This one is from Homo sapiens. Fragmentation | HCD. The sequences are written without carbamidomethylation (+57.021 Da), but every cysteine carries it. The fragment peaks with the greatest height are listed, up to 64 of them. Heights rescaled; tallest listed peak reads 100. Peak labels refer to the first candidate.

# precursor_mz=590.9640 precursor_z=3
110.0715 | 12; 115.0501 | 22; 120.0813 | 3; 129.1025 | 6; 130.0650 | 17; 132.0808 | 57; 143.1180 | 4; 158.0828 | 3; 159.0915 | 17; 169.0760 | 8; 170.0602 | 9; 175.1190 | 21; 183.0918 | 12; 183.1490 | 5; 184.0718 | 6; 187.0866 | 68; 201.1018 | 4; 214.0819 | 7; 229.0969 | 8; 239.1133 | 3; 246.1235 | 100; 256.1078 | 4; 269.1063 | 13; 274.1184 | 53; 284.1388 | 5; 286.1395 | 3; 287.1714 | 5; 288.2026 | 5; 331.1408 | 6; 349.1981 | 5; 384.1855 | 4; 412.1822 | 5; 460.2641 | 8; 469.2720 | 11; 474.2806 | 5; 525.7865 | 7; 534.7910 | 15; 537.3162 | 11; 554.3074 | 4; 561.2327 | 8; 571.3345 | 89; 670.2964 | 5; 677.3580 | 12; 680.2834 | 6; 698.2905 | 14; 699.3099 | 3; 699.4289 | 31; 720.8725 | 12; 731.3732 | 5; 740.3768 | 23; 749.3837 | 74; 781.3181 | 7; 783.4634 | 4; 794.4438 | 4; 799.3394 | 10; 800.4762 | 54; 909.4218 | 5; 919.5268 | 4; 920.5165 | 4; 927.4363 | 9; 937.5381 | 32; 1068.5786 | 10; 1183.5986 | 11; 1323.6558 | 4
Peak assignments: immonium H 110.07; immonium W 159.09; y1 175.12; int. HT 239.11; a2 246.12; b2-H2O 256.11; int. MH 269.11; b2 274.12; int. PW 284.14; int. GLD 286.14; y2 288.20; b3 331.14; y7-H2O++ 460.26; y7++ 469.27; y3 474.28; y8-H2O++ 525.79; y8++ 534.79; y4-NH3 554.31; y4 571.33; y11++ 677.36; y5 699.43; y12++ 720.87; y13-H2O++ 740.38; y13++ 749.38; y6 800.48; y7-H2O 919.53; y7-NH3 920.52; y7 937.54; y8 1068.58; y9 1183.60
Likeliest peptide: SWGSGLDMHTKPWIR - 99%
Modifications: none
Formula: C80H119N23O21S
Theoretical neutral mass: 1769.8672 Da
Taxon: Homo sapiens
Residues whose order the peaks leave open: S1-W2, G5-L6